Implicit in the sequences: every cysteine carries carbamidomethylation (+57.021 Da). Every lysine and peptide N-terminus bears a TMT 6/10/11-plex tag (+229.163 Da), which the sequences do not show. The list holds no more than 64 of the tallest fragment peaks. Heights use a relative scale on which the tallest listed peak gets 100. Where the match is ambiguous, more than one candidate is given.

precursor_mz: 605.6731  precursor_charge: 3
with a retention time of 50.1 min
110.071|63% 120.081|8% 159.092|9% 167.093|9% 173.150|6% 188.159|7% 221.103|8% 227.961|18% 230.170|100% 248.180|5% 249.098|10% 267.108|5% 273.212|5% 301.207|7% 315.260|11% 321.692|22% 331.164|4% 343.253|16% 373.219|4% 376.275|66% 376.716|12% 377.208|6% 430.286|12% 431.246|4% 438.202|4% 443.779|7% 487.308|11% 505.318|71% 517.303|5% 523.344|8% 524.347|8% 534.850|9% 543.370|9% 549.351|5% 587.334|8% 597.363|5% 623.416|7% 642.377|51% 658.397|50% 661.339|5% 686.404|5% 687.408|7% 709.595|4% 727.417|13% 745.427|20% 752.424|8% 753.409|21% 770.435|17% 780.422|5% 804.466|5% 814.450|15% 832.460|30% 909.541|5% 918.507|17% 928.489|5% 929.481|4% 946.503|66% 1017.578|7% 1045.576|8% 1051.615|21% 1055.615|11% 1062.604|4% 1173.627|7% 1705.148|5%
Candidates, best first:
1. LSLDSSNVQHEK, probability 0.99
Mods: only the fixed ones
Molecular formula: C72[13C]8H133N19[15N]2O26
Share of listed intensity explained: 77%
Cleavages seen: 11 of 11
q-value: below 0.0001
Annotation: cleaved tag at 230.170 | y2 at 505.318 | b7 at 946.503 | y1 at 376.275 | imm(H) at 110.071 | y3 at 642.377 | b4 at 658.397 | b6 at 832.460 | y3^2 at 321.692 | y4-NH3 at 753.409 | b5 at 745.427 | y4 at 770.435 | a7 at 918.507 | b1 at 343.253 | b6-H2O at 814.450 | b5-H2O at 727.417 | b2 at 430.286 | y4-H2O^2 at 376.716 | a1 at 315.260 | y2-H2O at 487.308 | internal-HE-H2O at 249.098 | b3 at 543.370 | b8 at 1045.576 | y4-H2O at 752.424 | a8 at 1017.578 | b9 at 1173.627 | y4-NH3^2 at 377.208 | a6 at 804.466 | internal-HE at 267.108 | b7-H2O at 928.489 | b7-NH3 at 929.481

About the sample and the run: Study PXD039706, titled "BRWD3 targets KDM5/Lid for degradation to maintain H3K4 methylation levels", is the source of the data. organism=Drosophila melanogaster. Sample conditions: material: embryos; time: 18-24 h after egg laying; extract: anti-HA immunoprecipitation; mixed conditions: BRWD3-HA IP and Oregon-R control IP, 3 replicates each. Peptides were produced with trypsin as the protease. Fragmentation by HCD; spectra measured on Orbitrap Fusion.